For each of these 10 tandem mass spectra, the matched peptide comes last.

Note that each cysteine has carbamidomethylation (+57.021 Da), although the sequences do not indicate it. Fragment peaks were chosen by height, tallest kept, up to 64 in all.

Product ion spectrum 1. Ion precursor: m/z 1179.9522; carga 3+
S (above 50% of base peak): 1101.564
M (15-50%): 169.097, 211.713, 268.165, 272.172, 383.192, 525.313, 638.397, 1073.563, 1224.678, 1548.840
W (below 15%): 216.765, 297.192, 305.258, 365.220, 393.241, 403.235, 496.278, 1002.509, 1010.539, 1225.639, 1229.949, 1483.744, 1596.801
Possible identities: {"RAETQAMTLVPAVDIYETPAGVTLWADLPGVPR": 0.90}
Fragment matches:
ion	m/z
b10+	1101.564
y15+	1548.840
int PAVD	383.192
y5+	525.313
y2+	272.172
y6+	638.397
int PA	169.097
int VPA	268.165
y11+	1224.678
b9+	1002.509
b14+	1483.744
y9+	1010.539
int PAVDI	496.278

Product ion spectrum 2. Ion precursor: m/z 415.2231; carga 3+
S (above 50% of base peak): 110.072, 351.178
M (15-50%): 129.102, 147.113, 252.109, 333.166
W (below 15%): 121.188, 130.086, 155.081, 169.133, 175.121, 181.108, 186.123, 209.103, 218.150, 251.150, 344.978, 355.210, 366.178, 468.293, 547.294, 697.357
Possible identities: {"HNVPVNDLHAK": 0.99}
Fragment matches:
ion	m/z
immonium H	110.072
b3+	351.178
b2+	252.109
b3-H2O+	333.166
y1-H2O+	129.102
y1+	147.113
y3+	355.210
int HA	209.103
y1-NH3+	130.086
y6+	697.357
int LH	251.150
int HA-CO	181.108
y2+	218.150
y4+	468.293
b5+	547.294
int DLH	366.178

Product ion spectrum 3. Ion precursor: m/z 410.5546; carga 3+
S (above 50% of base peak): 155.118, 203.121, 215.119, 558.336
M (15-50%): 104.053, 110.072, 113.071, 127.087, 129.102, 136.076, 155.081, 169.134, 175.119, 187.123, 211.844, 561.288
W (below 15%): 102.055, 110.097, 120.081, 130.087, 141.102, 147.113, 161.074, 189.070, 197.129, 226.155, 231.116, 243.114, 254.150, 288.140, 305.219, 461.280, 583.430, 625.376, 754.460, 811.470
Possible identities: {"VMGMGPVPASKR": 0.99}
Fragment matches:
ion	m/z
y5+	558.336
a2+	203.121
y1+	175.119
immonium M	104.053
int GPV	254.150
y8+	811.470
y4+	461.280
y7+	754.460
b3+	288.140
b2+	231.116

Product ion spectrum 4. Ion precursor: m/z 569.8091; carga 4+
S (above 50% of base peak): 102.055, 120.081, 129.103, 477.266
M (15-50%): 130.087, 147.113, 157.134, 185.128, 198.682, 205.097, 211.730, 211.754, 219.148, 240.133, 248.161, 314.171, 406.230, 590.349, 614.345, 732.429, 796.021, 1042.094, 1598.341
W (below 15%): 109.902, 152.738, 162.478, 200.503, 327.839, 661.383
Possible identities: {"EKNVDKDVVFGALEAALASATK": 0.90}
Fragment matches:
ion	m/z
immonium F	120.081
y5+	477.266
a1+	102.055
y1-H2O+	129.103
y4+	406.230
y1+	147.113
y8+	732.429
y6+	590.349
y2+	248.161
b2-H2O+	240.133
int FG	205.097
y1-NH3+	130.087
int AL	185.128
int DVV	314.171
int AL-CO	157.134
y7+	661.383

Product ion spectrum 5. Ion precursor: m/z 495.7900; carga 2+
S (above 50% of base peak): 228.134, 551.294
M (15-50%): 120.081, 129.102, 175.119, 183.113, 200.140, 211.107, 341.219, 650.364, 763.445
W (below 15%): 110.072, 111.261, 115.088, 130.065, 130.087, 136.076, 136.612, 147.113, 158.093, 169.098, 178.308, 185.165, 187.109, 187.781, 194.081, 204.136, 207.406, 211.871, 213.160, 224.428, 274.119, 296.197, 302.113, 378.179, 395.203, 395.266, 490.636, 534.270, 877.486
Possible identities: {"LNLVGVGYR": 0.99}
Fragment matches:
ion	m/z
b2+	228.134
y5+	551.294
y6+	650.364
y7+	763.445
a2+	200.140
y1+	175.119
b2-NH3+	211.107
b3+	341.219
immonium Y	136.076
int LV-CO	185.165
y3+	395.203
y8+	877.486
y1-NH3+	158.093
y5-NH3+	534.270
y3-NH3+	378.179
int LV	213.160

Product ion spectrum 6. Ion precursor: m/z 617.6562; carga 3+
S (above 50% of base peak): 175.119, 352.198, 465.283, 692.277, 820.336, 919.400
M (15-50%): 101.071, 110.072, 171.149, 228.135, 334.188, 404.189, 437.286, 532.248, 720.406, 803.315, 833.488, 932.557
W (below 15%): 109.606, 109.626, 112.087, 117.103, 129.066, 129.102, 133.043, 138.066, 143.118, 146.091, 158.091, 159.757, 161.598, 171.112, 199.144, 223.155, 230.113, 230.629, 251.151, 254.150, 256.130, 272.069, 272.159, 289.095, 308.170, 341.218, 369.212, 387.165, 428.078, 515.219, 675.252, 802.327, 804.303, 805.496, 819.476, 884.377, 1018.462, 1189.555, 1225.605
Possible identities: {"ITHIPTGIVVQCQNDR": 0.99}
Fragment matches:
ion	m/z
b3+	352.198
y6+	820.336
y5+	692.277
y1+	175.119
b4+	465.283
y7+	919.400
b8+	833.488
b7+	720.406
immonium H	110.072
b9+	932.557
y6-NH3+	803.315
y4+	532.248
b3-H2O+	334.188
int VQ	228.135
y3+	404.189
int VV-CO	171.149
immonium Q	101.071
a4+	437.286
int HI	251.151
immonium C(cam)	133.043
int GI-CO	143.118
int TGI	272.159
y5-NH3+	675.252
int PTG	256.130
y4-NH3+	515.219
int IPTG	369.212
int QC	289.095
immonium R-NH3	112.087
int VV	199.144
int HI-CO	223.155
y6-H2O+	802.327
y3-NH3+	387.165
int GI	171.112
y1-NH3+	158.091
a8+	805.496
int TGI-H2O	254.150

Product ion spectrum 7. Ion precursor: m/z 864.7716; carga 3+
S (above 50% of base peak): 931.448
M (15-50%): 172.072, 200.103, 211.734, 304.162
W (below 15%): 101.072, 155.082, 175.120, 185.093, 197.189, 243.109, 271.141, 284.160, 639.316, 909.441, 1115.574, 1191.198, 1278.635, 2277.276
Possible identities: {"GNAPDLAQAAVAGAAQAAIPSVAASDER": 0.90}
Fragment matches:
ion	m/z
y9+	931.448
y2+	304.162
int AQ	200.103
b2+	172.072
int AQA	271.141
immonium Q	101.072
y11+	1115.574
y1+	175.120
b3+	243.109
b10+	909.441
b15+	1278.635
int PSV	284.160
int PS	185.093
b7+	639.316

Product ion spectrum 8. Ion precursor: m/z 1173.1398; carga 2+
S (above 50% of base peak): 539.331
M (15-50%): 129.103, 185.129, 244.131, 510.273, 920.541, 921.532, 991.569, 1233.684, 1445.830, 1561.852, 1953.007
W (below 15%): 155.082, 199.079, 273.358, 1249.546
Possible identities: {"LAEDKDLDLVEIAPNAVPPVAR": 0.90}
Fragment matches:
ion	m/z
y5+	539.331
y10+	991.569
y9+	920.541
y12+	1233.684
y14+	1445.830
b2+	185.129
int DK	244.131

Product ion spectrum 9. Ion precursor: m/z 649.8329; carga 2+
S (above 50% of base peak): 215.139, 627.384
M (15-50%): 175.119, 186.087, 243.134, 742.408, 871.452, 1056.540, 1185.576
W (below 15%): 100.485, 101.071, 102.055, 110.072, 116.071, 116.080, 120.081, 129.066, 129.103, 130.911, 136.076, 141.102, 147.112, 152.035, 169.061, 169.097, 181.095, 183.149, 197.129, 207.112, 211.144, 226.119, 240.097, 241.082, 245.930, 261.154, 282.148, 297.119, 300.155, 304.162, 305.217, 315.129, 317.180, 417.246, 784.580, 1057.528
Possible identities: {"IEGQEDPLLER": 0.99}
Fragment matches:
ion	m/z
y5+	627.384
a2+	215.139
b2+	243.134
y9+	1056.540
y1+	175.119
int GQ	186.087
y10+	1185.576
y7+	871.452
y6+	742.408
immonium E	102.055
int EGQ-H2O	297.119
y2+	304.162
immonium Q	101.071
int EGQ	315.129
y3+	417.246
int PL	211.144
int PL-CO	183.149
b3+	300.155
b3-H2O+	282.148

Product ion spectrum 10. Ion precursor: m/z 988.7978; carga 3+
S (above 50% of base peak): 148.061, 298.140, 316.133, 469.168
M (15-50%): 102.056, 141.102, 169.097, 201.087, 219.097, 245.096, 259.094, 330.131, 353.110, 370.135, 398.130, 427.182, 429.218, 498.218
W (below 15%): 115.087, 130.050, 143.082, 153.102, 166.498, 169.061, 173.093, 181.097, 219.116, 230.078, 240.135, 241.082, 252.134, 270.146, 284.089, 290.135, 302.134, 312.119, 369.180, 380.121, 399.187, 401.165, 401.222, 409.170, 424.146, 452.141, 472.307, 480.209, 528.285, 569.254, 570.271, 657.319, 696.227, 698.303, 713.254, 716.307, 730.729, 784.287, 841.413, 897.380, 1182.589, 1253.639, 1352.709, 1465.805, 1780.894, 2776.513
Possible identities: {"[Gln->pyro-Glu]-QGDNAPM[Oxidation]ALVELVDRPEITEAPAEEAAE": 0.90}
Fragment matches:
ion	m/z
b5+	469.168
int EAP	298.140
y1+	148.061
int APM[Oxidation]	316.133
int PAEE	427.182
b4+	398.130
y2+	219.097
int PM[Oxidation]AL	429.218
int PAEEA	498.218
immonium E	102.056
a4+	370.135
y2-H2O+	201.087
int AEE	330.131
y7+	716.307
int PM[Oxidation]ALV	528.285
y1-H2O+	130.050
int PAEEAA	569.254
int AEE-H2O	312.119
y3+	290.135
b2+	169.061
b9+	897.380
int TEAP	399.187
int EAPA	369.180
b7+	713.254
int APA	240.135
b8+	784.287
b4-H2O+	380.121
b7-NH3+	696.227
y4-H2O+	401.165
b3+	284.089
int TEA	302.134
b5-NH3+	452.141
y7-H2O+	698.303

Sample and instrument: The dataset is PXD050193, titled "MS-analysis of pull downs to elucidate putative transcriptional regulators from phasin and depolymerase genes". The sample was sourced from Cupriavidus necator H16. Digested with trypsin. Mass spectrometer: Q Exactive HF. The software merged each recognised isotope cluster into one peak at charge 1.